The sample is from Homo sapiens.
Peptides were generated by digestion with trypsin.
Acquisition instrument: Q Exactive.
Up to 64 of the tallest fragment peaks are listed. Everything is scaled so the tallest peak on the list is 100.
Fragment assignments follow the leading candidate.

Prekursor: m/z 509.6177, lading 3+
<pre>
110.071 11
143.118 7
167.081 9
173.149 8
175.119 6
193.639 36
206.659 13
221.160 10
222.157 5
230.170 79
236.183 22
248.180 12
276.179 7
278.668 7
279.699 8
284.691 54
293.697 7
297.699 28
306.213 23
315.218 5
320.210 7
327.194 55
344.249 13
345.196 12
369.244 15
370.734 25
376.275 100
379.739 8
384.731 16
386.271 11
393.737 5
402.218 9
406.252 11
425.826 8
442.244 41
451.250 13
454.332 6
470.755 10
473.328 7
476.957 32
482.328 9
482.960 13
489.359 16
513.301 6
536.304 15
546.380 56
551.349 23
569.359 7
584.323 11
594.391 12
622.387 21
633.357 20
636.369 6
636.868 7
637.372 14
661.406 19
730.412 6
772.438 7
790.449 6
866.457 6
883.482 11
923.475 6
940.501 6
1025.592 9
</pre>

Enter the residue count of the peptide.
Length: 9 residues.

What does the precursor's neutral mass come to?
The expression (m/z − 1.00728) × 3 evaluates to 1525.831 Da.

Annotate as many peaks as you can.
376.275: y1 +K[+229.1629], 489.359: y2 +L, 546.380: y3 +G, 661.406: y4 +D, 790.449: y5 +E, 386.271: b1 +[+229.1629]-R, 193.639: b1++, 772.438: y5-H2O, 482.328: b2-NH3, 284.691: b3-H3PO4++, 320.210: b4-H3PO4++, 384.731: b5-H3PO4++, 883.482: b6-H3PO4, 442.244: b6-H3PO4++, 940.501: b7-H3PO4, 470.755: b7-H3PO4++, 476.957: p-H3PO4+++, 230.170: cleaved tag

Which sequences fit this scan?
[+229.1629]-RIS[+79.9663]AEDGLK[+229.1629]
Match confidence: 99%

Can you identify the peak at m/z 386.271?
Peak at m/z 386.271, assigned b1: the first residue (R), charge 1+.

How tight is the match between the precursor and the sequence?
Computed m/z 509.6163, giving +2.7 ppm error.

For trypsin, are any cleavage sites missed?
Cleavage did not occur after R1; the total is 1.